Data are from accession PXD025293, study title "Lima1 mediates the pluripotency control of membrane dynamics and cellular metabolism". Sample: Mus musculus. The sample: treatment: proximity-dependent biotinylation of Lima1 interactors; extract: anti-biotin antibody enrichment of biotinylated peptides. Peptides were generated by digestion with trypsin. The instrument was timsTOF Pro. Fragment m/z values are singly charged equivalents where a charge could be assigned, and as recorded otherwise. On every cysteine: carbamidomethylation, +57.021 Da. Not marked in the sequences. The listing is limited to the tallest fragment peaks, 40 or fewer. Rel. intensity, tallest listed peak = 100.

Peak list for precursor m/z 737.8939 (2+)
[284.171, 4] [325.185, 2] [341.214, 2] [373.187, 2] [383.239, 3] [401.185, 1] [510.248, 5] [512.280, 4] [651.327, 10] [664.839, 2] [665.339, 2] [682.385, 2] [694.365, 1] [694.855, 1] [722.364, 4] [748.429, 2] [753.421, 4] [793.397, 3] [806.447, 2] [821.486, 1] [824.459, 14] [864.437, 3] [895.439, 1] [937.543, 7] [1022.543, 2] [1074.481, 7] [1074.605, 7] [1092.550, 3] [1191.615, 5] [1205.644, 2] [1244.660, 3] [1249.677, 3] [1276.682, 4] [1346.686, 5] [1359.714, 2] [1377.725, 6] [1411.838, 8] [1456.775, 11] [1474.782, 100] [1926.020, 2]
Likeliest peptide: PTAMHIAAAVEVHK (very high)
Modified residues: none; Elemental formula: C65H107N19O18S; Precursor mass error: -2.0 ppm; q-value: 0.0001; Protein match: Fumarate hydratase, mitochondrial (Fh, P97807); Protein's organism: Mus musculus; Peptide ends: one end was not made by the enzyme
Marked peaks:
- 284.171: y2
- 373.187: a4
- 383.239: y3
- 401.185: b4
- 512.280: y4
- 651.327: b6
- 664.839: b13 2+
- 665.339: b13 2+ iso1
- 682.385: y6
- 694.365: a7
- 722.364: b7
- 753.421: y7
- 793.397: b8
- 806.447: y8-H2O
- 824.459: y8
- 864.437: b9
- 937.543: y9
- 1074.605: y10
- 1092.550: b11
- 1191.615: b12
- 1205.644: y11
- 1276.682: y12
- 1359.714: y13-H2O
- 1377.725: y13
- 1474.782: precursor